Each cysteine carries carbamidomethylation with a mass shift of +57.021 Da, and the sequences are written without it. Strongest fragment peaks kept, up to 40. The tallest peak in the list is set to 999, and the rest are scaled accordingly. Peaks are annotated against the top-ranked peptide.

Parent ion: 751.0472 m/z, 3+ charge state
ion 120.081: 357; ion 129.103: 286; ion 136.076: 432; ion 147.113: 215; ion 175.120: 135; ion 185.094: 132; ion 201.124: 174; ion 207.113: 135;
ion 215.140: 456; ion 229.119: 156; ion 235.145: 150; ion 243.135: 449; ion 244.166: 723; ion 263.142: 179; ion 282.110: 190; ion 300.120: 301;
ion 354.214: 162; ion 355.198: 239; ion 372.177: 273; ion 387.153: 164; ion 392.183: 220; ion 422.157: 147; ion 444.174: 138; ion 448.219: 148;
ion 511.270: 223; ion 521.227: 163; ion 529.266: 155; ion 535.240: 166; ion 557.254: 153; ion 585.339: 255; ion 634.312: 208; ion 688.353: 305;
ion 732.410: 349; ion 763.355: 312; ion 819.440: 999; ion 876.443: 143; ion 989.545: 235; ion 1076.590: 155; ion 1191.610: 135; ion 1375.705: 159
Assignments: 147.11 [y1 +K] | 244.17 [y2 +P] | 585.34 [y5 +NVQ] | 732.41 [y6 +F] | 819.44 [y7 +S] | 989.55 [y9 +GI] | 1076.59 [y10 +S] | 1191.61 [y11 +D] | 1375.71 [y13 +PS] | 688.35 [y13 2+] | 243.14 [b2 +LE] | 372.18 [b3 +E] | 535.24 [b4 +Y] | 634.31 [b5 +V] | 763.36 [b6 +E] | 876.44 [b7 +I] | 129.10 [y1-H2O] | 354.21 [y3-H2O] | 355.20 [y3-NH3] | 215.14 [a2] | 185.09 [int. PS] | 201.12 [int. IS] | 229.12 [int. VE] | 235.15 [int. YV-CO] | 263.14 [int. YV] | 282.11 [int. PSD-H2O] | 300.12 [int. PSD] | 387.15 [int. PSDS] | 392.18 [int. EYV] | 422.16 [int. EEY] | 444.17 [int. PSDSG] | 448.22 [int. SFNV] | 521.23 [int. EEYV] | 120.08 [immonium F] | 136.08 [immonium Y]
Peptide candidates:
#1 LEEYVEIPSDSGISFNVQPK 99%
Modified residues: none
Molecular formula: C101H155N23O35
Monoisotopic mass: 2250.1056 Da
Precursor mass error: +6.3 ppm
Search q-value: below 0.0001
Neutral mass: 2250.120 Da

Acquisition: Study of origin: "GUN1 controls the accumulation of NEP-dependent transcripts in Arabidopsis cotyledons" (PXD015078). The sample originates from Arabidopsis thaliana. The sample: strain: Col-0; genotype: wild type; material: seedlings (cotyledons); treatment: none (no lincomycin); time: 6 days after sowing; extract: soluble protein fraction. Digest: trypsin. Tandem mass spectra were obtained on Q Exactive.